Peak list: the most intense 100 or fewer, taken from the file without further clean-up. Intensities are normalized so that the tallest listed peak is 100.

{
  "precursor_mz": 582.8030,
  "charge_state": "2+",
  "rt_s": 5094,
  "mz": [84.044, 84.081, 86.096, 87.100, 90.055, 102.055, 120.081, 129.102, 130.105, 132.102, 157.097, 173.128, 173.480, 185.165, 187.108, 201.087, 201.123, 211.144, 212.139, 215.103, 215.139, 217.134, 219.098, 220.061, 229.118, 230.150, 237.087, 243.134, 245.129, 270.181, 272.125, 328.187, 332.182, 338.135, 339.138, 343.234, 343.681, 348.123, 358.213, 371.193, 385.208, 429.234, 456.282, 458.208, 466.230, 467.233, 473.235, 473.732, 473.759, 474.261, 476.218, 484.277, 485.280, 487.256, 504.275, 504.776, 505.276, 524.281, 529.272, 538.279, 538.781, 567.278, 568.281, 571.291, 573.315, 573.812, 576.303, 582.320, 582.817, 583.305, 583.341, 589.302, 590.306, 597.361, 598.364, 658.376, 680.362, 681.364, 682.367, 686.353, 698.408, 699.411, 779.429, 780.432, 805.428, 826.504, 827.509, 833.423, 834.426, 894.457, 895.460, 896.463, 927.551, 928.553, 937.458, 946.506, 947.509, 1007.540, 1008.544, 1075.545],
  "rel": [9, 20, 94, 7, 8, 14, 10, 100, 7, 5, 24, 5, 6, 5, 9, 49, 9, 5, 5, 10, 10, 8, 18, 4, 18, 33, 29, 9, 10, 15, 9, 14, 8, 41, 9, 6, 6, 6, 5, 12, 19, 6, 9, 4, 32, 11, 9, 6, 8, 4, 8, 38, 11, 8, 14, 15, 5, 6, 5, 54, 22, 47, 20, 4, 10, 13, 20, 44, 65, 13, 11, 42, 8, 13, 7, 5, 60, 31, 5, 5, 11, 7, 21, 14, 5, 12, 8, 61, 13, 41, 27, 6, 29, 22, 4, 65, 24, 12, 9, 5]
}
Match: KTMDLPFLEA
Assignment confidence: near certain
PTMs: none
Chemical formula: C53H85N11O16S
Calculated mass: 1163.5896 Da
Mass error: +1.5 ppm
Cleavages seen: 7 of 9
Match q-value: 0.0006
Protein: 1-phosphatidylinositol 4,5-bisphosphate phosphodiesterase gamma-1 (PLCG1, P19174)
Residues: 226-235
Order not shown by the fragments: K1-T2, M3-D4
Fragment ions:
86.096 → imm. L/I
946.506 → b8
833.423 → b7
538.279 → b9++
201.087 → y2-H2O
589.302 → b5
230.150 → b2
947.509 → b8 isotope
538.781 → b9++ isotope
84.081 → imm. K-NH3
576.303 → y5
219.098 → y2
102.055 → imm. E
834.426 → b7 isotope
120.081 → imm. F
84.044 → imm. E-H2O
90.055 → y1
487.256 → int. PFLE
590.306 → b5 isotope
332.182 → y3
473.759 → b8++
476.218 → b4
87.100 → imm. L/I isotope
343.681 → b6++
348.123 → int. TMD
805.428 → a7
212.139 → b2-H2O
529.272 → b9-H2O++
358.213 → int. LPF
1075.545 → b9
686.353 → b6
458.208 → b4-H2O
474.261 → b8++ isotope
571.291 → b5-H2O

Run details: The sample comes from Homo sapiens. Sample details: run type: fraction series; strain: SK-N-MC expressing HLA-A*02:01; material: cells; health: Ewing sarcoma; treatment: interferon gamma; dose: 100 IU/mL; time: 24 h; extract: HLA class I peptides (bb7.2 immunoprecipitation); fraction: 1. Digestion protocol: none (no protease). The instrument was Orbitrap Fusion, and the fragmentation method was HCD.